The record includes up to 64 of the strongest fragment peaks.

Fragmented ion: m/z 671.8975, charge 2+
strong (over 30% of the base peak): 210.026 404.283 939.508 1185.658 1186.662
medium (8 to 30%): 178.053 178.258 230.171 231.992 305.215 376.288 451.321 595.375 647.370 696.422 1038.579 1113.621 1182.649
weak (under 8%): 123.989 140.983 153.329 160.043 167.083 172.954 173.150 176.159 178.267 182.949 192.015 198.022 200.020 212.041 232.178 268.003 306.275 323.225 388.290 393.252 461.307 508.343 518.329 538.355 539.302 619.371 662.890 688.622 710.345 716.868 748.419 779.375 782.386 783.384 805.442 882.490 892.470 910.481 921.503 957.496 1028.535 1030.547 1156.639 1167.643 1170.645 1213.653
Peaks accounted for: 451.321 y1 | 538.355 y2 | 595.375 y3 | 696.422 y4 | 882.490 y6 | 939.508 y7 | 404.283 b1 | 461.307 b2 | 518.329 b3 | 647.370 b4 | 748.419 b5 | 805.442 b6 | 892.470 b7 | 921.503 y7-H2O | 376.288 a1 | 619.371 a4 | 662.890 precursor-H2O²⁺ | 305.215 cleaved tag
Best candidate: [TMTpro]-VGGETGSK[TMTpro] - firm
Modifications: a TMTpro tag on the N-terminus and a TMTpro tag on K8
Chemical formula: C45[13C]14H101N11[15N]4O19
Precursor error: +4.1 ppm
Intensity explained: 30%
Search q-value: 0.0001
Protein: Peptidyl-glycine alpha-amidating monooxygenase (Pam, P97467)
Residues: 157-164
Protein's organism: Mus musculus
Measured neutral mass: 1341.780 Da

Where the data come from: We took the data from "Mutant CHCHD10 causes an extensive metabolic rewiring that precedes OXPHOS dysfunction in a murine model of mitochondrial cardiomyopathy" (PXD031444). The sample originates from Mus musculus. Conditions of this sample: material: heart. The protein sample was treated with trypsin for digestion. Acquired on Orbitrap Fusion Lumos with HCD.